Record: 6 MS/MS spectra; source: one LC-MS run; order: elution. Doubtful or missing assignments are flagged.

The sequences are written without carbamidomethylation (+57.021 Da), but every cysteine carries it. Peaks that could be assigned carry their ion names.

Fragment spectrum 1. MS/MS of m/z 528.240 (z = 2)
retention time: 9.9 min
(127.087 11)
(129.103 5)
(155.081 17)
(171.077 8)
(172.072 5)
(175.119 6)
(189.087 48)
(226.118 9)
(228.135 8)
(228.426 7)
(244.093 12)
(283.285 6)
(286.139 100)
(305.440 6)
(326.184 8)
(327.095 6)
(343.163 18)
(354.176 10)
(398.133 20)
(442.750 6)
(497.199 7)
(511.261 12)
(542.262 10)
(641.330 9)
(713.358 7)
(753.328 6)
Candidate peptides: unidentified

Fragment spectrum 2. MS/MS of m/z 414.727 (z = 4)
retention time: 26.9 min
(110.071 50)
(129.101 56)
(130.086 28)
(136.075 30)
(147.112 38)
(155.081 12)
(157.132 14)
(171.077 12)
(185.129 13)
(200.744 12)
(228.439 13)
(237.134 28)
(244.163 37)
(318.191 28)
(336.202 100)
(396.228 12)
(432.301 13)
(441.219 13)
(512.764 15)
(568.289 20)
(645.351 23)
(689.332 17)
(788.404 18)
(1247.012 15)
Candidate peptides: none found

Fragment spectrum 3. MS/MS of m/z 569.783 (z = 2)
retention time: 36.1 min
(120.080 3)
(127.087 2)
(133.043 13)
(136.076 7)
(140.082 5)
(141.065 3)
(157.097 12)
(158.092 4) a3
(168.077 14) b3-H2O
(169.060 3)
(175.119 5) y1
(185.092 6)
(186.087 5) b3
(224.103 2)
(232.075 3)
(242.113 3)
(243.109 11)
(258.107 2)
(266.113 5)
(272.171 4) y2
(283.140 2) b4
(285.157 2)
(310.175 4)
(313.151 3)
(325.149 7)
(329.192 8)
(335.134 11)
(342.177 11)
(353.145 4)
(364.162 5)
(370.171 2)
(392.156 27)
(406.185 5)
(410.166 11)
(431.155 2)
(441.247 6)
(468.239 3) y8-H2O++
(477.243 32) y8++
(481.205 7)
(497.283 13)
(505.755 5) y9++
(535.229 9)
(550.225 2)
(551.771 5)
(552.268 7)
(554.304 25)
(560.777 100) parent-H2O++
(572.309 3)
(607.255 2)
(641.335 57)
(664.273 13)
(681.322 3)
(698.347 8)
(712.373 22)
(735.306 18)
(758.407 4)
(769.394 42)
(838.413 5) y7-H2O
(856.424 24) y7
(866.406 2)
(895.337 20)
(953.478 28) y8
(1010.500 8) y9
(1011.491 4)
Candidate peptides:
#1 GAGPDRDPTPR [outside chance, 25%]
#2 none of these [favoured, 75%]
Probable second peptide in the scan: NQVVQEICAEEACR, 3+, precursor 569.26. Ions: b2 at 243.109, b3 at 342.177, y3 at 406.185, b4 at 441.247, y4 at 535.229, y5 at 664.273, b6 at 698.347, y6 at 735.306, y7 at 895.337

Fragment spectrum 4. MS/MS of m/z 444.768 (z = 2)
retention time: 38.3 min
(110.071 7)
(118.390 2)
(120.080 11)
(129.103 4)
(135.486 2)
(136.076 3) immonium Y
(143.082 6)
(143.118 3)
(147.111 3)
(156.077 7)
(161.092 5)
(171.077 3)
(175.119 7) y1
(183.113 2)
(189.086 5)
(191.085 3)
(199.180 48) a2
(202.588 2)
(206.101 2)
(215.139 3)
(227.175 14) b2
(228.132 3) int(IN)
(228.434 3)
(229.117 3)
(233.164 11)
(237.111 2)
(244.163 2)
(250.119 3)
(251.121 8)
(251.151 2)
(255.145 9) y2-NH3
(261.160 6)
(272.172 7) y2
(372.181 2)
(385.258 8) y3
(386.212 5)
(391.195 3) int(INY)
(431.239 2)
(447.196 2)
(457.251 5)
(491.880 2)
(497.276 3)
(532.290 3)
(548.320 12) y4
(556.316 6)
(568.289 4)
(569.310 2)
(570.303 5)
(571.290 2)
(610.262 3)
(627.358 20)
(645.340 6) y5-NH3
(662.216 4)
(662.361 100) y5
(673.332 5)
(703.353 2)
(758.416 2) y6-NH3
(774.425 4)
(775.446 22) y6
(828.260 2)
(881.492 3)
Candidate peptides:
#1 IINYLPR [probable, 95%]

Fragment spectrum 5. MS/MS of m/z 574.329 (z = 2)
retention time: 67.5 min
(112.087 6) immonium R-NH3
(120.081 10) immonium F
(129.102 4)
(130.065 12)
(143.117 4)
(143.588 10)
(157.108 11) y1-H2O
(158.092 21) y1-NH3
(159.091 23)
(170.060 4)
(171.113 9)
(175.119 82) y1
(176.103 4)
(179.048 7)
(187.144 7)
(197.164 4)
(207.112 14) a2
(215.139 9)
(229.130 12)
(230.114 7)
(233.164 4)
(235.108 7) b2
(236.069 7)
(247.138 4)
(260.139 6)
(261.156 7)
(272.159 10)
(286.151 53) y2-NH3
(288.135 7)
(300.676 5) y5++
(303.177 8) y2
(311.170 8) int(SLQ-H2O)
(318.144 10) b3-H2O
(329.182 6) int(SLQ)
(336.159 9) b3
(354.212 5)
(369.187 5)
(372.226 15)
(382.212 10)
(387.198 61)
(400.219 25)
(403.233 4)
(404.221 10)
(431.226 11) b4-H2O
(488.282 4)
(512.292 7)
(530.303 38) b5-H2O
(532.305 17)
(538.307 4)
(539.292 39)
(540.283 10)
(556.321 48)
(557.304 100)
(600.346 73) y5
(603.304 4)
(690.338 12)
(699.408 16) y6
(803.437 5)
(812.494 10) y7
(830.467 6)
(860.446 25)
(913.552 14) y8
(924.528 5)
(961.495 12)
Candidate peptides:
#1 SFTLVPSLQR [probable, 85%]
#2 none of these [outside chance, 15%]

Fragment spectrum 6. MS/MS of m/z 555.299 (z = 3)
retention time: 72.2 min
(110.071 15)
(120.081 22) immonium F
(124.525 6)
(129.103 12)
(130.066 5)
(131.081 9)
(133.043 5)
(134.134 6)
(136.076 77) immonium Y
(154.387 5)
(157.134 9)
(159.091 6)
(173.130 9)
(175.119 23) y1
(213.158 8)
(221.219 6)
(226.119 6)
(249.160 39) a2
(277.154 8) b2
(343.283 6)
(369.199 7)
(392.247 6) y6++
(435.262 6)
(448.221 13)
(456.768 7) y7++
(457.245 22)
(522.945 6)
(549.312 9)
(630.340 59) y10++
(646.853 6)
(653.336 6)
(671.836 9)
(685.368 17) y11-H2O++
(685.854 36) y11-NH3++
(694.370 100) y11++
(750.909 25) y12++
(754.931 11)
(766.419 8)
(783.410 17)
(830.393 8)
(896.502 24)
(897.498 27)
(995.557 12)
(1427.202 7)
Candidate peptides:
#1 YLQFAEELIRPER [probable, 90%]

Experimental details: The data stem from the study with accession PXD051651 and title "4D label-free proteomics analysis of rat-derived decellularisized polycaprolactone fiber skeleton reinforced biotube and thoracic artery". Origin (species): Rattus norvegicus. Decellularized scaffolds trypsin-digested; peptides separated on EASY-nLC 1000 nano-UHPLC, NSI ionization, analysed label-free (4D) on Orbitrap Exploris 480. Peptides were produced with trypsin as the protease. Acquired with HCD fragmentation.